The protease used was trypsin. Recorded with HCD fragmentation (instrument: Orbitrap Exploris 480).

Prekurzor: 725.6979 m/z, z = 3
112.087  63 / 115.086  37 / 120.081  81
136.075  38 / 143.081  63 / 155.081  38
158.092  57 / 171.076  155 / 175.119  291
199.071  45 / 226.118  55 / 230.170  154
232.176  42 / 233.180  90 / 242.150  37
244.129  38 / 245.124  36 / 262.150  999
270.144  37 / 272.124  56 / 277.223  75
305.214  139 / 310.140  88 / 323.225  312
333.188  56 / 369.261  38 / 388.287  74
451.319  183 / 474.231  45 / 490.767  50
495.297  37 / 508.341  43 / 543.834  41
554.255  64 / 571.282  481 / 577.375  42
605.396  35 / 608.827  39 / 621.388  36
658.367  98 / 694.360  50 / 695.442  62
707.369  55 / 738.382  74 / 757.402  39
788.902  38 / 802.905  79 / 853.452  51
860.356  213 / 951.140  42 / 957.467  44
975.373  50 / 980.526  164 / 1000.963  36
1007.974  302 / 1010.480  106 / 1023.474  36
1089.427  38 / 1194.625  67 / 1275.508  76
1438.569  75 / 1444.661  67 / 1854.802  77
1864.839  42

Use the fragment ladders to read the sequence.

The precursor is at m/z 725.6979, its charge is 3+, and its neutral mass is 2174.072 Da.

y series (read from the C-terminus; start 19.018, water plus a proton):
y1 175.119: +156.101 = R
y2 262.150: +87.031 = S
y4 474.231: +212.081 = a gap consistent with D + P
y5 571.282: +97.051 = P
y7 860.356: +289.074 = a gap consistent with C(+57.02) + E
y8 975.373: +115.017 = D
y9 1089.427: +114.054 = N
y10 1275.508: +186.081 = W
y11 1438.569: +163.061 = Y
From the last y ion up to MH+: 736.51 = K(+304.21) with the terminal +304.21

Putting the steps together: (tmtpro)-K(tmtpro)YWND[289.074 Da]P[212.081 Da]SR. This is not a full sequence.

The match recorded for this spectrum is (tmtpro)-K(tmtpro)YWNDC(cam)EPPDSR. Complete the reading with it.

C(cam)E accounts for the 289.074 gap (calc. 289.073).
PD accounts for the 212.081 gap (calc. 212.080).
Calculated mass 2174.071 Da; observed 2174.072 Da.

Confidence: very strong, 99%
Peak identities:
immonium R-NH3 112.087
immonium Y 136.075
y1-NH3 158.092
y1 175.119
y2-NH3 245.124
y2 262.150
tag ion 305.214
PPD internal 310.140
b1(2+) 369.261
y4 474.231
b3(2+) 543.834
y5-NH3 554.255
y5 571.282
b5(2+) 658.367
b6(2+) 738.382
b7(2+) 802.905
y7 860.356
b10(2+) 957.467
y8 975.373
y9 1089.427
y10 1275.508
y11 1438.569